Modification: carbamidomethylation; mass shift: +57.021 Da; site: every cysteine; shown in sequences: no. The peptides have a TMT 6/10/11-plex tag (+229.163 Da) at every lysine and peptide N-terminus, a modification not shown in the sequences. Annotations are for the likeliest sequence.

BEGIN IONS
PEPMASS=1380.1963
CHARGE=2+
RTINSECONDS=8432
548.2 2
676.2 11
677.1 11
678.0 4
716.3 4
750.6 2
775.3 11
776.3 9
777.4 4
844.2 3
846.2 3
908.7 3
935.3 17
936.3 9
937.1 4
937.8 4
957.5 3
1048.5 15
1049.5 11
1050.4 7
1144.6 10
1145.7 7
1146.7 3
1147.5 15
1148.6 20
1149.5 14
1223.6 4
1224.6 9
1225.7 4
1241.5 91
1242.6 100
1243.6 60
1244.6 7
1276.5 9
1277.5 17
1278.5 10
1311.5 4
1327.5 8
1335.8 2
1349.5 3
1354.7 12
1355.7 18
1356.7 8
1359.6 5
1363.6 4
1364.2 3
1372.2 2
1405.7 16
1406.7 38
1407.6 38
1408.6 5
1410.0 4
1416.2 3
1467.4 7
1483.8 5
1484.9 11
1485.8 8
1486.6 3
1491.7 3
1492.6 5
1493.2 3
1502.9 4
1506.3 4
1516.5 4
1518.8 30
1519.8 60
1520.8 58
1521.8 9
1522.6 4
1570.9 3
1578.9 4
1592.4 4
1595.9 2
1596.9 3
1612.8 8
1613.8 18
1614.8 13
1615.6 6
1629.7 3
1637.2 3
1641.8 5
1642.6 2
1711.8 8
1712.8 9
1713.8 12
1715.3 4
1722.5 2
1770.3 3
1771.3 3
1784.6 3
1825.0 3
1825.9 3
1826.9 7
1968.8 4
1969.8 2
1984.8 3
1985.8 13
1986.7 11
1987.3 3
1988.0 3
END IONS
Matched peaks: 716.3 -> y6+, 1144.6 -> y10+, 1241.5 -> y11+ +P, 1354.7 -> y12+ +L, 1483.8 -> y13+ +E, 1612.8 -> y14+ +E, 1711.8 -> y15+ +V, 1825.0 -> y16+ +L, 676.2 -> b3+ +WME, 775.3 -> b4+ +V, 935.3 -> b5+ +C, 1048.5 -> b6+ +L, 1147.5 -> b7+ +V, 1276.5 -> b8+ +E, 1405.7 -> b9+ +E, 1518.8 -> b10+ +L, 1223.6 -> y11-H2O+, 1224.6 -> y11-NH3+, 936.3 -> b5+ iso1, 1049.5 -> b6+ iso1, 1145.7 -> y10+ iso1, 1225.7 -> y11-NH3+ iso1, 1825.9 -> y16+ iso1
Matches:
- WMEVCLVEELPPTTELEEGLR | 0.99
Formula: C119[13C]4H196N27[15N]O39S2 | Mass error: +0.7 ppm | Backbone bonds with an ion: 10 of 20 | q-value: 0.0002 | Protein match: Ras GTPase-activating-like protein IQGAP2 (Iqgap2, Q3UQ44) | Protein positions: 50-70 | Species: Mus musculus | Observed mass: 2758.378 Da | Order taken from the database: W1-E3, P12-E15, L16-R21

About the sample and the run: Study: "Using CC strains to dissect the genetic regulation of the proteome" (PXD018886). Species sampled: Mus musculus. Conditions of this sample: material: liver; strain: Collaborative Cross inbred strains (mixed); mixed: 10 Collaborative Cross mice of both sexes plus pooled reference channel. Proteins were cut into peptides with trypsin. Data were collected with CID fragmentation on Orbitrap Fusion Lumos. Expect fragment mass errors of up to 0.5 m/z.